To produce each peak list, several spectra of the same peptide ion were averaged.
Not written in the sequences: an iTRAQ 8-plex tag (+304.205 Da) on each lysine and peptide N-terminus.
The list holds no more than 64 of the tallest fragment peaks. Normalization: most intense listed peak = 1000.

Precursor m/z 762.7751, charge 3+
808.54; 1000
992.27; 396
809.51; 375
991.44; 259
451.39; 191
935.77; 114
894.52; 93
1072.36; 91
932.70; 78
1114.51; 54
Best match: IFTNLYGLHDPFLK 60%
Fragment matches: 451.39 (y1) | 808.54 (y4) | 809.51 (y4 iso1)

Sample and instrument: The sample originates from Arabidopsis thaliana. Fragmentation by CID. The fragment scans are low resolution (about ±0.5 m/z).